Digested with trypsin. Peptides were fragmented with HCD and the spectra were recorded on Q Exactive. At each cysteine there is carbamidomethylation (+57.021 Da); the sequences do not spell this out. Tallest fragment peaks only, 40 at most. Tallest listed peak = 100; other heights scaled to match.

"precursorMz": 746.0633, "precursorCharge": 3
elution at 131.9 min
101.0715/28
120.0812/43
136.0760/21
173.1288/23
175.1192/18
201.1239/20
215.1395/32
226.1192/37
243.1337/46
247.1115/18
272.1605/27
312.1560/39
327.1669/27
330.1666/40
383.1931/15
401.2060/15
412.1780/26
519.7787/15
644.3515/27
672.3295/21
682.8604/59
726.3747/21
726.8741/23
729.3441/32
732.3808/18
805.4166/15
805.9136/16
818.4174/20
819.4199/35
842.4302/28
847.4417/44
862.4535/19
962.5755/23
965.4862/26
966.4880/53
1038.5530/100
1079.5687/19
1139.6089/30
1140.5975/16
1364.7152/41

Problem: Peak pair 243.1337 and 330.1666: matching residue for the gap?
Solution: Measured gap 87.0329 versus residue mass 87.0320: a match to serine (S).

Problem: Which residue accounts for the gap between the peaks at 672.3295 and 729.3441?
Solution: Gap: 57.0146 | Match: glycine (G) | Residue mass: 57.0215

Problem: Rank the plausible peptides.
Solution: LESIALSASPQTPVLGCHISR
Match confidence: 0.98

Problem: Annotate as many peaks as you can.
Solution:
* 101.0715 = immonium Q
* 173.1288 = internal SI-CO
* 175.1192 = y(1)
* 201.1239 = internal SI
* 215.1395 = a(2)
* 226.1192 = internal PQ
* 243.1337 = b(2)
* 272.1605 = internal SIA
* 312.1560 = b(3)-H2O
* 327.1669 = internal PQT
* 330.1666 = b(3)
* 401.2060 = internal ESIA
* 519.7787 = y(9) 2+
* 672.3295 = y(5)
* 682.8604 = y(12) 2+
* 726.3747 = y(13) 2+
* 726.8741 = y(13) 2+ isotope
* 729.3441 = y(6)
* 805.4166 = y(15) 2+
* 805.9136 = y(15) 2+ isotope
* 842.4302 = y(7)
* 1038.5530 = y(9)
* 1079.5687 = b(11)-H2O
* 1139.6089 = y(10)
* 1364.7152 = y(12)

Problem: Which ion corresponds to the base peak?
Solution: That's y(9) at m/z 1038.5530, in other words the last 9 residues (PVLGCHISR), charge 1+.

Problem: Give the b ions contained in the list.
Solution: b2 and b3.

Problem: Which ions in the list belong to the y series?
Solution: y1, y5, y6, y7, y9, y10, y12, y13 and y15.